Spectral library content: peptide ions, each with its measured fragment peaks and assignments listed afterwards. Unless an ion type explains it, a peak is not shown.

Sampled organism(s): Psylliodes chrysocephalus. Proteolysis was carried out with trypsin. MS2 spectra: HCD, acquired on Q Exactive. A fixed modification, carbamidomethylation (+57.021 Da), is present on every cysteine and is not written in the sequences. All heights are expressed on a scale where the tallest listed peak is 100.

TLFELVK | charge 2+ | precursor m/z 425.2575
74.061	8	a1
84.045	3	Imm-E-18
84.081	2	Imm-K-17
86.097	8	Imm-L/I
120.081	7	Imm-F
129.103	3	y1-18
130.086	2	y1-17
147.113	6	y1
187.144	100	a2
197.128	2	b2-18
215.139	13	b2
233.165	2	internal-LF-28
246.181	7	y2
249.122	2	internal-FE-28
261.160	1	internal-LF
277.118	9	internal-FE
318.193	1	y5(2+)
359.264	5	y3
374.732	1	y6(2+)
390.202	11	internal-LFE
488.306	3	y4
635.377	18	y5
Estimated probability: 98%